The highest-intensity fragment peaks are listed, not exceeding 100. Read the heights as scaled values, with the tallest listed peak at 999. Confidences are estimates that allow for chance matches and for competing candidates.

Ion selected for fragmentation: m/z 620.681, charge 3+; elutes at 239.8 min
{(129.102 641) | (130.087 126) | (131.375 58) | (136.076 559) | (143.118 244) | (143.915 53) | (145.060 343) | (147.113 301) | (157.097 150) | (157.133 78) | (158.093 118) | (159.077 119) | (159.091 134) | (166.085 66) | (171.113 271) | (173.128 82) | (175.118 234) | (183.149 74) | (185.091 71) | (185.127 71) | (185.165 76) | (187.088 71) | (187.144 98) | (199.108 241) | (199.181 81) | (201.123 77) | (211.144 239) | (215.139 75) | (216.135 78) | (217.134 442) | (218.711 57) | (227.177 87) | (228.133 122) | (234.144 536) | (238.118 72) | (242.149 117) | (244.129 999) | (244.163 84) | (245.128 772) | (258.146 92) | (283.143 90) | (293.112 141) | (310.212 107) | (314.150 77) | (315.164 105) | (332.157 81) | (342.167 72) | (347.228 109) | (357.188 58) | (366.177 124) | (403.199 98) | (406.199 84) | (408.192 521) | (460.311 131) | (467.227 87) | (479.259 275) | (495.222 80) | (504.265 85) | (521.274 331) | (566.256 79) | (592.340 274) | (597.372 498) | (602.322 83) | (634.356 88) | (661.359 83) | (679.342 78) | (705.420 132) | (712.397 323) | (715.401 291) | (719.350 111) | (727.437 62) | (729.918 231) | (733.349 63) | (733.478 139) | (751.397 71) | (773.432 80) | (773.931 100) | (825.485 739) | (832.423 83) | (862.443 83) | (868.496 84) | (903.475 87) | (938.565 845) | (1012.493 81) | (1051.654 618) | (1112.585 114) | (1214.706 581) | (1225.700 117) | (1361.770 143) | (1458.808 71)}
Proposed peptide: SGVASPFYLIIDHLISK
Estimated probability: 99%
Modifications: none; Molecular formula: C88H138N20O24; Monoisotopic mass: 1859.0193 Da; Share of listed intensity explained: 71%; Species: Homo sapiens; Neutral mass: 1859.021 Da; Order taken from the database: S1-G2
Annotation: b3 244.129, y8 938.565, PF internal 245.128, y7 825.485, y1-H2O 129.102, y9 1051.654, y10 1214.706, imm(Y) 136.076, y2 234.144, PFY internal 408.192, y5 597.372, PF-CO internal 217.134, b2 145.060, PFYL internal 521.274, y6 712.397, y1 147.113, IIDH internal 479.259, VA internal 171.113, VA-CO internal 143.118, y12++ 729.918, GV internal 157.097, y11 1361.770, y4 460.311, y1-NH3 130.087, IDH internal 366.177, GVA internal 228.133, AS internal 159.077, y3 347.228, b4 315.164, y13++ isotope 773.931, ASPF internal 403.199, VAS internal 258.146, PFYLI internal 634.356, IS-CO internal 173.128, SPF internal 332.157, SPFY internal 495.222, y13++ 773.432, a3 216.135, IS internal 201.123, SPF-H2O internal 314.150, SP internal 185.091

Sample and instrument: The sample derives from Homo sapiens. The sample: strain: OVISE; material: cultured cells; genotype: ARID1A mutant with tet-inducible wild-type ARID1A; treatment: doxycycline (ARID1A induction); dose: 1 µg/ml; time: 96 h; medium: RPMI 1640 with 10% fetal calf serum. Fragmentation type: HCD.